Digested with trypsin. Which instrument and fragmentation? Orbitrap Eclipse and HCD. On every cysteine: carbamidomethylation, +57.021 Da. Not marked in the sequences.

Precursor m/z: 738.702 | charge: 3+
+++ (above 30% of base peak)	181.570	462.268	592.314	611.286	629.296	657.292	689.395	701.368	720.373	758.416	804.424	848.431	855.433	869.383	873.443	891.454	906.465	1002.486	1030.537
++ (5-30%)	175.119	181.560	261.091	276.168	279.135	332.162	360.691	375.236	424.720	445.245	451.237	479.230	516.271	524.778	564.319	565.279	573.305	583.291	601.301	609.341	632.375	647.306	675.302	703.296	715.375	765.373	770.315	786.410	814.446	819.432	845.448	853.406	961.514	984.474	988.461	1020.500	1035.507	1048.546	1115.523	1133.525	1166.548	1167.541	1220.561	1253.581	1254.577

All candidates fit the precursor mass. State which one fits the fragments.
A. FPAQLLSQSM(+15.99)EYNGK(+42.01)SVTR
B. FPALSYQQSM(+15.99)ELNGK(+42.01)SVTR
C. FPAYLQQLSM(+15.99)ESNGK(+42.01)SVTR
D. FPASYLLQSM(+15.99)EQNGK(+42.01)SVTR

Option C, FPAYLQQLSM(+15.99)ESNGK(+42.01)SVTR. Matched b and y ions by option: 7 for A, 7 for B, 15 for C and 8 for D.

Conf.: fairly confident
Labelled peaks: 689.395 y6 | 848.431 b7 | 462.268 y4 | 1030.537 b9-H2O | 720.373 b6 | 873.443 y8-NH3 | 1002.486 y9-NH3 | 592.314 b5 | 701.368 int(PAYLQQ) | 961.514 b8 | 175.119 y1 | 276.168 y2 | 479.230 b4 | 1020.500 b18^2 | 1048.546 b9 | 573.305 int(PAYLQ) | 445.245 y4-NH3 | 332.162 int(PAY) | 1254.577 y11 M+1 | 632.375 y5 | 1253.581 y11 | 786.410 y7-NH3 | 564.319 a5 | 1166.548 y10 | 451.237 a4 | 375.236 y3